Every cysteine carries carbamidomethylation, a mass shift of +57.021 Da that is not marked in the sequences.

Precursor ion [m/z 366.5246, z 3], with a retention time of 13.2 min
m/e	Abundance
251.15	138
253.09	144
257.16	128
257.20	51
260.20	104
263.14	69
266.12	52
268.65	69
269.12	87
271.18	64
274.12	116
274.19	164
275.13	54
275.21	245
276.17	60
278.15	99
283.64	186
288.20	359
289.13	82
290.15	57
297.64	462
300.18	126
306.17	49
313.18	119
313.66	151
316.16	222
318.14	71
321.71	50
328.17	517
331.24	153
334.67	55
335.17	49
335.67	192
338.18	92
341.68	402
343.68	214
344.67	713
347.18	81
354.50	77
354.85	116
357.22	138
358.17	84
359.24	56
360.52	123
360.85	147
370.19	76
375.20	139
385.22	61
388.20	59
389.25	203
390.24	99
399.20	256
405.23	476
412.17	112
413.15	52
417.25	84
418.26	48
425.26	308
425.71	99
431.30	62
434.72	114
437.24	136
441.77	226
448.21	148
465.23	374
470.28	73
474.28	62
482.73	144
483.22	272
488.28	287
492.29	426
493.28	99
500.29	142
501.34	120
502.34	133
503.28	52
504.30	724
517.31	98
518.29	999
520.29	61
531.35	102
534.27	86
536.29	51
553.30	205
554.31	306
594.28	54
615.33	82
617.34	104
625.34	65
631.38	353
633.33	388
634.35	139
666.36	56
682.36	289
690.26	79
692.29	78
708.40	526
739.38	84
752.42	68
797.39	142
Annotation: 274.19 is y2 | 405.23 is y3 | 504.30 is y4 | 633.33 is y5 | 328.17 is b3 | 465.23 is b4 | 594.28 is b5 | 297.64 is b5(2+) | 347.18 is b6(2+) | 257.16 is y2-NH3 | 388.20 is y3-NH3 | 615.33 is y5-H2O | 448.21 is b4-NH3 | 289.13 is b5-NH3(2+) | 300.18 is a3 | 437.24 is a4 | 360.52 is precursor-H2O(3+) | 360.85 is precursor-NH3(3+)
Rank 1: RGNHEVMVR (secure, 99%)
Modified residues: none
Chemical formula: C44H76N18O13S
Calculated mass: 1096.5560 Da
Matched intensity: 25%
Backbone bonds with an ion: 5 of 8
Measured neutral mass: 1096.552 Da
Order not shown by the fragments: R1-N3, V8-R9
Further peaks fit a co-eluting peptide: DLADGAEHLR/3 at m/z 366.18, with 288.20 is y2 | 425.26 is y3 | 554.31 is y4 | 625.34 is y5 | 682.36 is y6 | 797.39 is y7

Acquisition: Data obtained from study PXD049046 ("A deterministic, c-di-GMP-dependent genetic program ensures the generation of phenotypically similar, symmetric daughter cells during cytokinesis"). Species: Myxococcus xanthus. Experimental condition: material: cells; treatment: biotin 100 µM and cephalexin 35 µg/ml; time: 4 h; medium: 1% CTT liquid medium; extract: streptavidin enrichment of biotinylated proteins, on-bead tryptic digest. Protein digestion was performed with trypsin. MS/MS on Orbitrap Exploris 480, fragmentation by HCD.